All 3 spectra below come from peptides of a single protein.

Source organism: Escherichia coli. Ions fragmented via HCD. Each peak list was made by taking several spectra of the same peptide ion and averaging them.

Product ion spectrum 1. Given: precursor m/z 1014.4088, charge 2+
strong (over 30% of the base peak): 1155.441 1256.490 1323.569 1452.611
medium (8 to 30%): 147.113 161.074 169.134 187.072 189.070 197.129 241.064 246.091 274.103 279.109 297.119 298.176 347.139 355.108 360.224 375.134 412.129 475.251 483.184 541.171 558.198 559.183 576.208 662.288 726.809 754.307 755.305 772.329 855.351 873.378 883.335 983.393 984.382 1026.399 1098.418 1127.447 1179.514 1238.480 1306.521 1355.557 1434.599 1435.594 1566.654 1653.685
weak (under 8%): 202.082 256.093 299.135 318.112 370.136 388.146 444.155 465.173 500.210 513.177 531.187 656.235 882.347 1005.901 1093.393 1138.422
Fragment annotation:
- y1 +K, 147.11
- y3 +NV, 360.22
- y4 +D, 475.25
- y5 +C(gsh), 883.34
- y6 +T, 984.38
- y7 +N, 1098.42
- y8 +G, 1155.44
- y9 +T, 1256.49
- y10 +V, 1355.56
- y11 +P, 1452.61
- y11++, 726.81
- y12 +N, 1566.65
- y13 +S, 1653.69
- b2 +GM, 189.07
- b3 +G, 246.09
- b4 +E, 375.13
- b6 +SN, 576.21
- b8 +PV, 772.33
- b9 +T, 873.38
- y8-NH3, 1138.42
- y9-H2O, 1238.48
- y11-H2O, 1434.60
- y11-NH3, 1435.59
- b5-H2O, 444.16
- b6-H2O, 558.20
- b6-NH3, 559.18
- b7-NH3, 656.24
- b8-NH3, 755.31
- a2, 161.07
- a4, 347.14
- precursor-NH3++, 1005.90
- internal PV-CO, 169.13
- internal GE, 187.07
- internal PV, 197.13
- internal SN, 202.08
- internal GES-H2O, 256.09
- internal GES, 274.10
- internal PVT, 298.18
- internal SNP, 299.14
- internal MGE, 318.11
- internal GESN, 388.15
Sequence: GMGESNPVTGNTC(gsh)DNVK - 0.99

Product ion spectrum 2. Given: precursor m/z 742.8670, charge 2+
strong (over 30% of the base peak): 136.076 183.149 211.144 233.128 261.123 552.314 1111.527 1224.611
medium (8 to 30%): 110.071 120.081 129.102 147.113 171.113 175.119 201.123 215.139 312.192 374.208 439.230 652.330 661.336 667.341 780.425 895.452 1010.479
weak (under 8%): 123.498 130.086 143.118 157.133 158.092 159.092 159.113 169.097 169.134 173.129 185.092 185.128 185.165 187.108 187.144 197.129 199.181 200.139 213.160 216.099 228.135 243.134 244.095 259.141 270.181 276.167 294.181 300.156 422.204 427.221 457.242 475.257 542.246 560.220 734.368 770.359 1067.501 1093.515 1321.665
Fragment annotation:
- y1 +R, 175.12
- y2 +T, 276.17
- y3 +Y, 439.23
- y4 +I, 552.31
- y5 +D, 667.34
- y6 +L, 780.43
- y7 +D, 895.45
- y8 +D, 1010.48
- y9 +T, 1111.53
- y10 +I, 1224.61
- y11 +P, 1321.67
- y11++, 661.34
- b2 +YP, 261.12
- b3 +I, 374.21
- b4 +T, 475.26
- y1-NH3, 158.09
- y2-NH3, 259.14
- y3-NH3, 422.20
- y9-H2O, 1093.52
- y11-H2O++, 652.33
- b4-H2O, 457.24
- a2, 233.13
- internal PI-CO, 183.15
- internal IT-CO, 187.14
- internal IT-H2O, 197.13
- internal PI, 211.14
- internal IT, 215.14
- internal PIT-H2O, 294.18
- internal PIT, 312.19
- internal PITD, 427.22
- internal PITDD, 542.25
- immonium Y, 136.08
Sequence: YPITDDLDIYTR - 0.99

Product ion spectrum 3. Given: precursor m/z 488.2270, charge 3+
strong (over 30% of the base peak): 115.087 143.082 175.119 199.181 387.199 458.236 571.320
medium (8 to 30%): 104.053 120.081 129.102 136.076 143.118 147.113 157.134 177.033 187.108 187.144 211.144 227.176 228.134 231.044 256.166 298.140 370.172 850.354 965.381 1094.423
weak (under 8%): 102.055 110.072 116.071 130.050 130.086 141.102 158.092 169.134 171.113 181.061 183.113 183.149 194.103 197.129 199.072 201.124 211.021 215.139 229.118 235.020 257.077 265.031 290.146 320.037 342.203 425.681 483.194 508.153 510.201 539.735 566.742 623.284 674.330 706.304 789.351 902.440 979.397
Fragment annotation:
- y1 +R, 175.12
- y2 +D, 290.15
- y3 +P, 387.20
- y3++, 194.10
- y4 +A, 458.24
- y5 +L, 571.32
- y6 +C(gsh), 979.40
- y7 +D, 1094.42
- b2 +AA, 143.08
- b3 +L, 256.17
- y1-NH3, 158.09
- y3-NH3, 370.17
- a2, 115.09
- internal LI-CO, 199.18
- internal ID-CO, 201.12
- internal LI, 227.18
- internal ID, 229.12
- internal LID, 342.20
Sequence: AALIDC(gsh)LAPDR - 0.99

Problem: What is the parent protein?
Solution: Outer membrane protein A (ompA, P0A910).

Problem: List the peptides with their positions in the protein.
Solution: YPITDDLDIYTR (106-117), GMGESNPVTGNTCDNVK (299-315), AALIDCLAPDR (318-328).

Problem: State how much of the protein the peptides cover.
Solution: Together they cover 40 out of 346 residues (12%).